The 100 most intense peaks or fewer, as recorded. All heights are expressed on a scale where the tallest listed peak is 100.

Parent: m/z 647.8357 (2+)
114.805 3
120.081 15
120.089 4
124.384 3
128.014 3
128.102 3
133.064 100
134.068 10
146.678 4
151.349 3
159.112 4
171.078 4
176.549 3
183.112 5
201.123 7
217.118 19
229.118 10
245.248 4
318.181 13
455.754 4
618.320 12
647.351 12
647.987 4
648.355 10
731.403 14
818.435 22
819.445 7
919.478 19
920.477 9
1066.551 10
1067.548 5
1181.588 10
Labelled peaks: 618.32 y_5, 731.40 y_6, 818.44 y_7, 919.48 y_8, 1066.55 y_9, 1181.59 y_10, 229.12 b_2, 201.12 a_2, 120.08 F immonium, 819.45 y_7 M+1, 920.48 y_8 M+1, 1067.55 y_9 M+1
Proposed peptide: IDFTSLENTVR - 0.99
Formula: C56H91N15O20
Calculated mass: 1293.6565 Da
Intensity explained: 40%
Observed mass: 1293.657 Da

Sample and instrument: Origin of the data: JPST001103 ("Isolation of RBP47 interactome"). Derived from Arabidopsis thaliana. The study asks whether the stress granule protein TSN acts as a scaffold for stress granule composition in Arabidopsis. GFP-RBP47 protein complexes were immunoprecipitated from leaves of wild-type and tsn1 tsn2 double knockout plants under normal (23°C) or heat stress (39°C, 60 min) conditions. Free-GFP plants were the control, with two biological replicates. Enzyme used for proteolysis: trypsin. MS/MS acquired on LTQ Orbitrap.